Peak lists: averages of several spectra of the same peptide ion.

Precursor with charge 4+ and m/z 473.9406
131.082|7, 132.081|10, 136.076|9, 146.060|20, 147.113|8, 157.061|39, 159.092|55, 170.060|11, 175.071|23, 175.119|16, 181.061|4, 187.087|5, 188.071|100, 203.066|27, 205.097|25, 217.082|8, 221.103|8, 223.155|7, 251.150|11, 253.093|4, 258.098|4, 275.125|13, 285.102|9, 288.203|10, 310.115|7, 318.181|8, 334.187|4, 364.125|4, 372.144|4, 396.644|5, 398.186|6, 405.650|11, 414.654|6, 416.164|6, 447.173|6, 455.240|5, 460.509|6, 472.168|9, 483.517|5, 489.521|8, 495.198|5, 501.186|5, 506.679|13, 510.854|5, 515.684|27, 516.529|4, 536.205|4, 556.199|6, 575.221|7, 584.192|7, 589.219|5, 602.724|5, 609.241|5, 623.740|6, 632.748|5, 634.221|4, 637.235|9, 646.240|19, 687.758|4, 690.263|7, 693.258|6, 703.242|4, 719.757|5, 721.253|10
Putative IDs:
1. SDEDHHHGDFNM(ox)HLW	0.99
Mods: oxidation on M12
Chemical formula: C81H105N25O27S
Intensity explained: 39%
Backbone bonds with an ion: 9 of 14
Fragment assignments:
imm(W)	159.092
b9++	515.684
b2+	203.066
y1+	205.097
a2+	175.071
b11++	646.240
b9-H2O++	506.679
b6+	721.253
b11-H2O++	637.235
y2+	318.181
int HGD	310.115
b5+	584.192
a6+	693.258
int M(ox)HL	398.186
int HHGD	447.173
a5+	556.199
b10++	589.219
b12++	719.757
y1-H2O+	187.087
y3+	455.240
b6-H2O+	703.242

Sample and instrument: Material from Escherichia coli was analysed. Method used for fragmentation: HCD.